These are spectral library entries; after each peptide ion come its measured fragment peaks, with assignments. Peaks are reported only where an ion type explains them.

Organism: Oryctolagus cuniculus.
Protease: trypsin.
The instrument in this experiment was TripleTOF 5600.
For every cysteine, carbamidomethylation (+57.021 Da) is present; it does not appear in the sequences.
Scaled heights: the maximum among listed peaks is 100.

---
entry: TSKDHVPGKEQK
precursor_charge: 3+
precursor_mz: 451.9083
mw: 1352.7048
productMz: [110.071,129.102,161.092,186.123,253.093,257.160,258.145,275.172,283.176,285.136,352.162,381.190,386.205,404.213,412.219,414.199,432.207,468.221,480.255,532.311,540.278,541.272,551.257,569.269,589.330,686.383]
height: [7,21,6,7,19,8,14,6,13,7,9,7,15,10,25,11,8,11,9,6,14,31,11,53,22,100]
ann: ["imm. H","y1-H2O","a2","GK internal","DH internal","y2-H2O","y2-NH3","y2","PGK internal","b5++","DHV internal","KDH internal","y3-H2O","y3","PGKE internal","b4-H2O","b4","SKDH internal","KDHV internal","y4","b10++","a5","b5-H2O","b5","y5","y6"]
Estimated confidence: 0.99

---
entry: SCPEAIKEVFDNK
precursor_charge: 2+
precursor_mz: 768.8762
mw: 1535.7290
productMz: [120.081,129.103,220.074,248.072,261.160,298.140,376.181,442.264,474.158,523.249,545.196,622.329,645.349,668.358,734.340,751.358,879.445,915.428,992.544,1192.607,1289.683]
height: [9,38,19,26,37,100,19,10,11,11,13,17,43,34,15,30,34,13,17,14,54]
ann: ["imm. F","y1-H2O","a2","b2","y2","PEA internal","y3","EAIK internal","b4","y4","b5","y5","y11++","PEAIKE internal","y6-NH3","y6","y7","b8","y8","y10","y11"]
Estimated confidence: 0.90

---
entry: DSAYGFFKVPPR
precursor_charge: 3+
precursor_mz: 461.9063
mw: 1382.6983
productMz: [120.082,136.076,175.070,175.120,185.056,203.067,221.091,255.145,256.093,272.174,292.128,352.198,368.162,369.225,468.297,596.392,743.460,890.510,947.544,1110.610,1181.642]
height: [39,32,25,17,14,11,11,15,9,13,14,43,8,100,48,46,37,7,31,11,7]
ann: ["imm. F","imm. Y","a2","y1","b2-H2O","b2","YG internal","y2-NH3","b3-H2O","y2","AYG internal","y3-NH3","YGF internal","y3","y4","y5","y6","y7","y8","y9","y10"]
Estimated confidence: 0.99

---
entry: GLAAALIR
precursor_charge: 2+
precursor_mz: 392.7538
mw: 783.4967
productMz: [115.086,143.081,143.118,158.092,171.111,175.120,185.129,214.118,242.148,256.168,271.177,288.204,327.202,383.756,384.261,401.287,455.298,472.325,543.360,597.368,614.398]
height: [5,5,32,3,17,11,1,13,10,5,13,6,6,1,6,12,4,40,49,1,100]
ann: ["AA-CO internal","AA internal","a2","y1-NH3","b2","y1","LA internal","AAA internal","b3","LAA internal","y2-NH3","y2","LAAA internal","p-H2O++","y3-NH3","y3","y4-NH3","y4","y5","y6-NH3","y6"]
Estimated confidence: 0.99

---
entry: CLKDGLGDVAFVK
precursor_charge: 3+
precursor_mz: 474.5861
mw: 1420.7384
productMz: [120.082,129.102,130.087,133.043,147.115,246.128,246.181,272.126,286.139,301.151,318.182,393.248,414.234,464.288,563.362,574.260,735.401,859.408]
height: [69,42,26,22,33,100,49,53,30,20,30,34,22,91,28,50,59,64]
ann: ["imm. F","y1-H2O","y1-NH3","a1","y1","a2","y2","GDV internal","DGL internal","KDG internal","VAF internal","y3","LKDG internal","y4","y5","b5","y7","b8"]
Estimated confidence: 0.99

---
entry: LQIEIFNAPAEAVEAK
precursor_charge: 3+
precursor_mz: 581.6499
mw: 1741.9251
productMz: [120.081,129.102,218.150,242.148,272.125,298.142,347.192,369.180,371.194,446.254,467.251,468.244,484.281,517.301,597.369,646.344,717.385,814.432]
height: [56,31,18,70,20,41,20,55,25,24,17,22,31,24,24,35,22,100]
ann: ["imm. F","y1-H2O","y2","b2","AEA internal","PAE internal","y3","APAE internal","QIE internal","y4","b4-NH3","PAEAV internal","b4","y5","b5","y6","y7","y8"]
Estimated confidence: 0.99